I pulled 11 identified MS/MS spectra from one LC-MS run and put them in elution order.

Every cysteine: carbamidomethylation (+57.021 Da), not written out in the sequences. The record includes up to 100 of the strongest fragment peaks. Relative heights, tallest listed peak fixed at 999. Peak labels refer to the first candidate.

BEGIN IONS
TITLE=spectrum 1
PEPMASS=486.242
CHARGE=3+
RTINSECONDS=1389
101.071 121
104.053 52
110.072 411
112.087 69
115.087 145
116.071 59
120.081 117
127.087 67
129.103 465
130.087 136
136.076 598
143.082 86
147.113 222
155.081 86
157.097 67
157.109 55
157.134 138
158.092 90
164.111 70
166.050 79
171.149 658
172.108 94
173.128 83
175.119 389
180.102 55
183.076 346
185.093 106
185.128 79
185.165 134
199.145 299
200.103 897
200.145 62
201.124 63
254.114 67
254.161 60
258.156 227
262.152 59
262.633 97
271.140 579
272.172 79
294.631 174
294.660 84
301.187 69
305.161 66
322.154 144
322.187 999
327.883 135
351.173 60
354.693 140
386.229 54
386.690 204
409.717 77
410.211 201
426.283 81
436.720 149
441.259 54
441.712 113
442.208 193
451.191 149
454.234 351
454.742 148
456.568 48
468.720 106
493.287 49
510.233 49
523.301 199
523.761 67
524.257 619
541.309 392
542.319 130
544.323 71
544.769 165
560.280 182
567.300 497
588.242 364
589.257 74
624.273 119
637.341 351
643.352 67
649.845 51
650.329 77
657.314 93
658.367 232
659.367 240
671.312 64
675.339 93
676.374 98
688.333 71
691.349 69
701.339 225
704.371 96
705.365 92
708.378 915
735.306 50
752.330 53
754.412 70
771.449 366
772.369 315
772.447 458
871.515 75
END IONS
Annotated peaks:
mz,ion
101.071,immonium Q
104.053,immonium M
112.087,immonium R-NH3
136.076,immonium Y
157.109,y(1)-H2O+
158.092,y(1)-NH3+
175.119,y(1)+
258.156,b(2)+
262.152,y(2)+
510.233,y(4)+
523.301,b(5)-H2O+
524.257,b(9)++
541.309,b(5)+
560.280,y(5)-CH4SO+
589.257,b(10)-NH3++
624.273,y(5)+
676.374,a(6)+
688.333,y(6)-CH4SO+
704.371,b(6)+
735.306,y(6)-NH3+
752.330,y(6)+
ID: RTPVSYQNTM[Oxidation]SR at M+1 (0.99)
Elemental formula: C59H98N20O21S | Share of listed intensity explained: 20% | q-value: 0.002

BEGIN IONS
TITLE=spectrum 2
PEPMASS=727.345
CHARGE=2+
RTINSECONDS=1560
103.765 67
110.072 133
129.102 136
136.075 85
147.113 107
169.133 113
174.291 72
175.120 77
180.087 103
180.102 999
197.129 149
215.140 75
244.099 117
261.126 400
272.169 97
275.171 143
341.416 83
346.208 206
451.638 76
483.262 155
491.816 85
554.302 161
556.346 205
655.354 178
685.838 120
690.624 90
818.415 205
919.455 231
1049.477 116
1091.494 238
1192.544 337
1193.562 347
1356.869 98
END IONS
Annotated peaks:
mz,ion
110.072,immonium H
129.102,y(1)-H2O+
136.075,immonium Y
147.113,y(1)+
197.129,b(2)-CH4SO+
261.126,b(2)+
275.171,y(3)+
346.208,y(4)+
483.262,y(5)+
554.302,y(6)+
655.354,y(7)+
818.415,y(8)+
919.455,y(9)+
1091.494,y(11)+
1192.544,y(12)+
ID: LM[Oxidation]TGDTYTAHAGAK at M+1 (0.99)
Elemental formula: C61H97N17O22S | Share of listed intensity explained: 49% | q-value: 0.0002

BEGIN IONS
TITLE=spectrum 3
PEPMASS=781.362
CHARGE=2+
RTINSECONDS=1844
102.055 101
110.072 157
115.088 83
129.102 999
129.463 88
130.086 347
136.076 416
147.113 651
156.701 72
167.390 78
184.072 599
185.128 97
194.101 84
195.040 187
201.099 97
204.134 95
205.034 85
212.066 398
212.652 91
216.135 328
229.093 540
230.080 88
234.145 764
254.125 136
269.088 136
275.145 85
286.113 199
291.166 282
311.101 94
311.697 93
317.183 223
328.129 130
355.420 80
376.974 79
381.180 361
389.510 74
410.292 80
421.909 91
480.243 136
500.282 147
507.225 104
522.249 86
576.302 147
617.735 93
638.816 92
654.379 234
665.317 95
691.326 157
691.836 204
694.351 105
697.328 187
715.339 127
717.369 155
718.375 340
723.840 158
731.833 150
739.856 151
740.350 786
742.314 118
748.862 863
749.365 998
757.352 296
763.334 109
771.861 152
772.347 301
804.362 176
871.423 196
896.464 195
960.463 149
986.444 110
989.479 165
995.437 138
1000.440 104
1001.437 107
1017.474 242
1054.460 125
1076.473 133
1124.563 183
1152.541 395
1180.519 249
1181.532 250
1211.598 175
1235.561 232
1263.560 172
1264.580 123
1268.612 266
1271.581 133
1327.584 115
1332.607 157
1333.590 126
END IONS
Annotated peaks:
mz,ion
129.102,y(1)-H2O+
130.086,y(1)-NH3+
136.076,immonium Y
147.113,y(1)+
201.099,a(2)+
212.066,b(2)-NH3+
216.135,y(2)-H2O+
229.093,b(2)+
234.145,y(2)+
269.088,b(3)-NH3+
286.113,b(3)+
317.183,y(3)-CH4SO+
381.180,y(3)+
480.243,y(4)-CH4SO+
691.836,y(12)-CH4SO++
715.339,y(12)-NH3++
723.840,y(12)++
748.862,precursor-CH4SO++
749.365,precursor-CH4SO++ isotope
757.352,b(7)+
771.861,precursor-H2O++
772.347,precursor-NH3++
804.362,y(6)+
896.464,y(7)-CH4SO+
960.463,y(7)+
989.479,a(9)+
1000.440,b(9)-NH3+
1001.437,b(9)-NH3+ isotope
1017.474,b(9)+
1152.541,a(10)+
1180.519,b(10)+
1181.532,b(10)+ isotope
1211.598,y(10)-CH4SO+
1327.584,b(11)+
1332.607,y(11)+
ID: NNGSLDRPYYM[Oxidation]SK at M+1 (0.99)
Elemental formula: C66H101N19O23S | Share of listed intensity explained: 57% | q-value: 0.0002

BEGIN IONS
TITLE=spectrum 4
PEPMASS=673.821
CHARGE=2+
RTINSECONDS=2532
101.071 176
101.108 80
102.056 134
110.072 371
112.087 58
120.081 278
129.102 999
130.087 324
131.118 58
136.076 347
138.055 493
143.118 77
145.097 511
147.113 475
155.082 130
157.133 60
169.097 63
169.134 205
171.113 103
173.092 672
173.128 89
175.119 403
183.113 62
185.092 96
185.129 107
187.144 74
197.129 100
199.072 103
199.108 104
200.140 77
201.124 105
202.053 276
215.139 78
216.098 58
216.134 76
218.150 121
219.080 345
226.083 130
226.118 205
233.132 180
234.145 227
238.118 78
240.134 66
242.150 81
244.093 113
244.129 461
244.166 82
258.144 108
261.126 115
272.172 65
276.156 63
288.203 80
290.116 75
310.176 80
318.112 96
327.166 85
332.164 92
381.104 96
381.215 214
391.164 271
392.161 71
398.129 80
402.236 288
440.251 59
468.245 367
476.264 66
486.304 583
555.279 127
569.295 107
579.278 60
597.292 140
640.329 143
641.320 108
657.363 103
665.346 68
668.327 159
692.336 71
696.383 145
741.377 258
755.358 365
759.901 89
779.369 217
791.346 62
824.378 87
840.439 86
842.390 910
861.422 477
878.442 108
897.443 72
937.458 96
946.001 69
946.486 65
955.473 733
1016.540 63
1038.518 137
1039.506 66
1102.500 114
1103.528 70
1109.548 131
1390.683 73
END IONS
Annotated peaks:
mz,ion
101.108,immonium K
102.056,immonium E
120.081,immonium F
129.102,y(1)-H2O+
130.087,y(1)-NH3+
145.097,a(2)+
147.113,y(1)+
155.082,b(2)-H2O+
173.092,b(2)+
216.134,a(3)+
226.118,b(3)-H2O+
234.145,y(2)+
244.129,b(3)+
290.116,int(AAM[Oxidation])
327.166,b(4)-CH4SO+
332.164,int(AM[Oxidation]L)
381.215,y(3)+
391.164,b(4)+
440.251,b(5)-CH4SO+
468.245,y(4)+
579.278,y(5)-H2O+
597.292,y(5)+
641.320,precursor-CH4SO++
668.327,y(6)+
755.358,y(7)+
824.378,y(8)-H2O+
842.390,y(8)+
937.458,y(9)-H2O+
955.473,y(9)+
1038.518,y(10)-CH4SO+
1102.500,y(10)+
1109.548,y(11)-CH4SO+
ID: TAAM[Oxidation]LSSAESFSK at M+1 (0.99)
Elemental formula: C56H92N14O22S | Share of listed intensity explained: 49% | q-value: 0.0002

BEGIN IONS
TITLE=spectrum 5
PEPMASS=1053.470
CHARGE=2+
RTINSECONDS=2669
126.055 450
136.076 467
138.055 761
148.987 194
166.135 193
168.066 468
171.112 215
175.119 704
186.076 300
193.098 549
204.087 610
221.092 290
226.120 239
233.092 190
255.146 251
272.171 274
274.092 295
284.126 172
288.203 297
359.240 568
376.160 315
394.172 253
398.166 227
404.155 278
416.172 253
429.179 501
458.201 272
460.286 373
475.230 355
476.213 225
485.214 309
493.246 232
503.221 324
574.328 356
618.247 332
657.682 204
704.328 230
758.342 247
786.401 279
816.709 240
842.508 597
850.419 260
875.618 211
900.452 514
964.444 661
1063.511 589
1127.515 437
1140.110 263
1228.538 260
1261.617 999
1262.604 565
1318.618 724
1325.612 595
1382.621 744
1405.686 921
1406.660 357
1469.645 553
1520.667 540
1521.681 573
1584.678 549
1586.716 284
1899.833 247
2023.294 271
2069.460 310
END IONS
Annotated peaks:
mz,ion
136.076,immonium Y
175.119,y(1)+
193.098,a(2)+
221.092,b(2)+
288.203,y(2)+
359.240,y(3)+
404.155,b(5)-H2O+
460.286,y(4)+
476.213,int(PTYN)
503.221,b(6)-H2O+
574.328,y(5)+
618.247,b(7)-H2O+
704.328,y(6)-NH3+
850.419,y(7)+
900.452,y(8)-CH4SO+
964.444,y(8)+
1063.511,y(9)-CH4SO+
1127.515,y(9)+
1261.617,y(11)-CH4SO+
1325.612,y(11)+
1382.621,y(12)+
1469.645,y(13)+
1584.678,y(14)+
ID: GYGGSVDSGPTYNEM[Oxidation]NTALR at M+1 (0.99)
Elemental formula: C87H133N25O34S | Share of listed intensity explained: 43% | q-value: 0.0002

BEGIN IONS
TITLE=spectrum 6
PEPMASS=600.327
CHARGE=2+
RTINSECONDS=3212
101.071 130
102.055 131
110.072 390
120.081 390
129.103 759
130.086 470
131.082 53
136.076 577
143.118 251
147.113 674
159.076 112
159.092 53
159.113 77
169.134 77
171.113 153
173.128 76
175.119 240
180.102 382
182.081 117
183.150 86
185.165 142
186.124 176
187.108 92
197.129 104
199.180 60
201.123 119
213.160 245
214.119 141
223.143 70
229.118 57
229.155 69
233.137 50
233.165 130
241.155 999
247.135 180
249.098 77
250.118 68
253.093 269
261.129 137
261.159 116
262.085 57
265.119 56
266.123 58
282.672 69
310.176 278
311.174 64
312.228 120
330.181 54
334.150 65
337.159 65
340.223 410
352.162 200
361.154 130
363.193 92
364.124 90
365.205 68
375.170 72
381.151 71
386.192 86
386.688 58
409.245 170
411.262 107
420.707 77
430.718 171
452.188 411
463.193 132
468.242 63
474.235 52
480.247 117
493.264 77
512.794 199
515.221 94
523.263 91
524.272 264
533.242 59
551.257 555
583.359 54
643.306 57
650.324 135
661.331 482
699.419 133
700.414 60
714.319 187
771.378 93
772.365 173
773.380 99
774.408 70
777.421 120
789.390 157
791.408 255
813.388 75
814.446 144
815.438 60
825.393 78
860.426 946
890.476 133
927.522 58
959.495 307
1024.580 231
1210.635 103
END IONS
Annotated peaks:
mz,ion
101.071,immonium Q
110.072,immonium H
129.103,y(1)-H2O+
130.086,y(1)-NH3+
136.076,immonium Y
143.118,int(VA-CO)
147.113,y(1)+
171.113,int(VA)
213.160,a(2)+
223.143,b(2)-H2O+
241.155,b(2)+
253.093,int(HD)
266.123,int(QH)
310.176,y(2)+
312.228,a(3)+
330.181,b(6)-NH3++
340.223,b(3)+
352.162,int(HDV)
381.151,int(QHD)
386.192,y(6)-H2O++
386.688,y(6)-NH3++
409.245,y(3)+
411.262,b(4)+
430.718,y(7)++
452.188,int(AQHD)
480.247,y(8)++
524.272,y(4)+
661.331,y(5)+
771.378,y(6)-H2O+
772.365,y(6)-NH3+
789.390,y(6)+
791.408,b(7)+
860.426,y(7)+
890.476,b(8)+
959.495,y(8)+
ID: [Formyl]-VLVAQHDVYK (0.85)
Elemental formula: C55H86N14O16 | Share of listed intensity explained: 58% | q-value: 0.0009

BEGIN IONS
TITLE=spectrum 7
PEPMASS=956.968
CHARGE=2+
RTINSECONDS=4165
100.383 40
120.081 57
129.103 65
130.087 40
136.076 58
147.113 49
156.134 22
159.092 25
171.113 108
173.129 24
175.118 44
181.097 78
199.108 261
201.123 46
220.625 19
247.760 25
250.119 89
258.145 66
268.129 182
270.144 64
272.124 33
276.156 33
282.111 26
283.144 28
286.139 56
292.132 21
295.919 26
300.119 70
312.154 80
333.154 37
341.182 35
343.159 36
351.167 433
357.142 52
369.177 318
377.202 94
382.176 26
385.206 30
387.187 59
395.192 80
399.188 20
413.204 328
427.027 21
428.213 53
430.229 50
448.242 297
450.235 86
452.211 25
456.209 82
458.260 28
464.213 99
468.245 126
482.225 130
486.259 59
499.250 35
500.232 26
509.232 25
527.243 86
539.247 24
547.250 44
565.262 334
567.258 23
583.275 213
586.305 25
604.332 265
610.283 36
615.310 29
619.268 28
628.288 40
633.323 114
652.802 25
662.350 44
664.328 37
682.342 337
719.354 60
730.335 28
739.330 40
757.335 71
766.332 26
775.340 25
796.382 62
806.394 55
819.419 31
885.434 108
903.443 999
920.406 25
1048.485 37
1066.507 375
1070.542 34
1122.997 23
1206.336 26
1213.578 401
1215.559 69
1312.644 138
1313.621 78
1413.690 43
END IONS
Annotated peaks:
mz,ion
120.081,immonium F
129.103,y(1)-H2O+
130.087,y(1)-NH3+
136.076,immonium Y
147.113,y(1)+
171.113,int(VA)
173.129,int(TV-CO)
181.097,int(PT-H2O)
199.108,int(PT)
201.123,int(TV)
258.145,y(2)-H2O+
268.129,int(PTS-H2O)
272.124,int(DGV)
276.156,y(2)+
282.111,int(PSD-H2O)
286.139,int(PTS)
300.119,int(PSD)
312.154,b(3)+
343.159,int(DGVA)
357.142,int(PSDG)
377.202,y(3)+
385.206,a(4)+
387.187,int(PTST)
395.192,b(4)-H2O+
413.204,b(4)+
430.229,y(4)-H2O+
448.242,y(4)+
456.209,int(PSDGV)
482.225,b(5)-H2O+
486.259,int(PTSTV)
500.232,b(5)+
527.243,int(PSDGVA)
583.275,b(6)-H2O+
604.332,y(6)+
633.323,int(PTSTVF)
682.342,b(7)-H2O+
719.354,y(7)+
806.394,y(8)+
885.434,y(9)-H2O+
903.443,y(9)+
1048.485,y(10)-H2O+
1066.507,y(10)+
1213.578,y(11)+
1312.644,y(12)+
1413.690,y(13)+
ID: [Formyl]-SVPTSTVFYPSDGVATEK (0.85)
Elemental formula: C85H129N19O31 | Share of listed intensity explained: 66% | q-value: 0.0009

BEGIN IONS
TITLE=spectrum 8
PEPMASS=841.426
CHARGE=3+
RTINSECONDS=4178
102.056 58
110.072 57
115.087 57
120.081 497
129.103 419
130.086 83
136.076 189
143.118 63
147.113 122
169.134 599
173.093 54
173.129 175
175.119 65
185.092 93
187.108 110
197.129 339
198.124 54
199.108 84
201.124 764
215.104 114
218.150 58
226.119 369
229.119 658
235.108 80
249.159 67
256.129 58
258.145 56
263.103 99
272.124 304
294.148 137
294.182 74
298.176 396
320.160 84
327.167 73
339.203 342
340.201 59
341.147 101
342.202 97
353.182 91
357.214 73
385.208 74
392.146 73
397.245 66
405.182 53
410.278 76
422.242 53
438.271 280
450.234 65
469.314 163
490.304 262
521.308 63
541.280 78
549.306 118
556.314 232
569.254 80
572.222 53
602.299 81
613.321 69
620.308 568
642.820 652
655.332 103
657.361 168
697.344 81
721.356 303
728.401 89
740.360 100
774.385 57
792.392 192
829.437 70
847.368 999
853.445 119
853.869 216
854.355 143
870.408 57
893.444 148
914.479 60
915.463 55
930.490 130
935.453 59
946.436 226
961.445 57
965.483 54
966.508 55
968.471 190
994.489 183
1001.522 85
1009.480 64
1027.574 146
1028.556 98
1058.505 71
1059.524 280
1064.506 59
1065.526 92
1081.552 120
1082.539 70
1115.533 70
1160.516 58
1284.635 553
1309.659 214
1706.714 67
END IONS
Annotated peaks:
mz,ion
120.081,immonium F
129.103,y(1)-H2O+
130.086,y(1)-NH3+
147.113,y(1)+
201.124,a(2)+
229.119,b(2)+
272.124,int(N[Deamidated]GV)
294.148,y(2)+
320.160,int(FAT)
327.167,int(PTQ)
341.147,int(PQD)
342.202,b(3)+
385.208,int(LN[Deamidated]GV)
405.182,y(3)-NH3+
541.280,b(10)++
569.254,int(PQDID)
602.299,y(5)-H2O+
613.321,b(6)+
620.308,y(5)+
655.332,b(12)++
657.361,y(6)-CH4SO+
721.356,y(6)+
774.385,y(7)-H2O+
792.392,y(7)+
829.437,y(8)-CH4SO+
893.444,y(8)+
930.490,y(9)-CH4SO+
994.489,y(9)+
1001.522,y(10)-CH4SO+
1065.526,y(10)+
1081.552,b(10)+
1309.659,b(12)+
ID: DLLN[Deamidated]GVKPQDIDFATTATPTQM[Oxidation]K at M+1 (0.90)
Elemental formula: C109H177N27O39S | Share of listed intensity explained: 38%

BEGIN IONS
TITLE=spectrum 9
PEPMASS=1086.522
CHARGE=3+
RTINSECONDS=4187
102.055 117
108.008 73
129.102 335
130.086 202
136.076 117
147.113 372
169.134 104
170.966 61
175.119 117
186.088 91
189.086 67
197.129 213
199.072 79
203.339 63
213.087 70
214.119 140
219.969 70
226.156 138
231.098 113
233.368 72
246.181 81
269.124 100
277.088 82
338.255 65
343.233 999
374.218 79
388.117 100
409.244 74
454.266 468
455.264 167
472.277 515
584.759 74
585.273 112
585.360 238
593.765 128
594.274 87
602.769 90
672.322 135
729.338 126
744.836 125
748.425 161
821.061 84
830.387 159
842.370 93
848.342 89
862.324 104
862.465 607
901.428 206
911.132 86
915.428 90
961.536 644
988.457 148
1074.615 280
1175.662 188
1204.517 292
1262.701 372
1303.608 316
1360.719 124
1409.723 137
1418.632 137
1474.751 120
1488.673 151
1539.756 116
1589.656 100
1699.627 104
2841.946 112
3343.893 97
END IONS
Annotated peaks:
mz,ion
102.055,immonium E
129.102,y(1)-H2O+
130.086,y(1)-NH3+
136.076,immonium Y
147.113,y(1)+
169.134,int(PV-CO)
186.088,int(NA)
189.086,int(ST)
197.129,int(PV)
213.087,int(TE-H2O)
214.119,int(VN)
226.156,b(2)+
231.098,int(TE)
246.181,y(2)+
343.233,y(3)+
454.266,y(4)-H2O+
472.277,y(4)+
585.360,y(5)+
593.765,b(12)-H2O++
602.769,b(12)++
672.322,b(6)+
729.338,b(7)+
744.836,b(15)++
748.425,y(6)+
830.387,b(8)+
862.465,y(7)+
901.428,b(9)+
961.536,y(8)+
988.457,b(10)+
1074.615,y(9)+
1175.662,y(10)+
1204.517,b(12)+
1262.701,y(11)+
1303.608,b(13)+
1409.723,y(12)+
1488.673,b(15)+
ID: KPTTDEGTASSEVNATEEM[Oxidation]STLVNYIEPVK at M+1 (0.98)
Elemental formula: C137H222N34O55S | Share of listed intensity explained: 75% | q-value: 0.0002

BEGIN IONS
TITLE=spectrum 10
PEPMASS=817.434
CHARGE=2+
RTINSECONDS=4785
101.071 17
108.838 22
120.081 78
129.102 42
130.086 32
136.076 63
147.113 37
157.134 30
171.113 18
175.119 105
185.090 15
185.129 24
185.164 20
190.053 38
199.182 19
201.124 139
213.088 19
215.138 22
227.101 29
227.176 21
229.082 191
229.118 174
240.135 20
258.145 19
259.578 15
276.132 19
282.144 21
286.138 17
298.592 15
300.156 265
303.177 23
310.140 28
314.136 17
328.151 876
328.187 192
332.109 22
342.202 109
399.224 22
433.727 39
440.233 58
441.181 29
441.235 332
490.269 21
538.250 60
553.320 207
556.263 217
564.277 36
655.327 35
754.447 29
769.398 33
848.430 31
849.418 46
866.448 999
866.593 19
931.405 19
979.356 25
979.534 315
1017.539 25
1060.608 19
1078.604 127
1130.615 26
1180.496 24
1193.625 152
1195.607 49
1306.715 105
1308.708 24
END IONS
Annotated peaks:
mz,ion
101.071,immonium Q
171.113,int(AV)
175.119,y(1)+
201.124,int(LD-CO)
229.082,b(2)+
229.118,int(LD)
300.156,a(3)+
303.177,y(2)+
310.140,b(3)-H2O+
314.136,int(PTD)
328.151,b(3)+
328.187,int(VLD)
399.224,int(AVLD)
433.727,y(7)++
440.233,y(3)+
441.235,b(4)+
490.269,y(8)++
538.250,b(5)-H2O+
553.320,y(4)+
556.263,b(5)+
564.277,int(PTDIH)
655.327,b(6)+
769.398,y(6)+
848.430,y(7)-H2O+
849.418,y(7)-NH3+
866.448,y(7)+
979.534,y(8)+
1078.604,y(9)+
1193.625,y(10)+
1306.715,y(11)+
ID: [Formyl]-EAVLDVIPTDIHQR (0.90)
Elemental formula: C71H116N20O24 | Share of listed intensity explained: 82% | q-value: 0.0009

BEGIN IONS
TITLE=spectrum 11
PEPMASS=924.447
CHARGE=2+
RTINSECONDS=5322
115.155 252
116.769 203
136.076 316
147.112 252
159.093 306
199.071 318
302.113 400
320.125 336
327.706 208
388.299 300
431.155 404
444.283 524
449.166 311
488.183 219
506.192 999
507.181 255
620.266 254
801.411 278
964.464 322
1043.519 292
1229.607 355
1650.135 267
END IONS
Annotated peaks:
mz,ion
147.112,y(1)+
159.093,immonium W
302.113,b(3)-H2O+
320.125,b(3)+
431.155,b(4)-H2O+
444.283,y(4)+
449.166,b(4)+
488.183,b(5)-H2O+
506.192,b(5)+
801.411,y(7)+
1043.519,y(9)+
1229.607,y(10)+
ID: [Formyl]-GFSEGLWEIENNPTVK (0.90)
Elemental formula: C83H122N20O28 | Share of listed intensity explained: 63% | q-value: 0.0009

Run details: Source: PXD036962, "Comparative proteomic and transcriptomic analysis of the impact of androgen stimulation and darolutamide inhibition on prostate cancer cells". The sample was obtained from Homo sapiens. Recorded for this sample: strain: VCaP; material: prostate cancer cell line. The protein sample was treated with trypsin for digestion. Run on Q Exactive Plus, fragmented with HCD.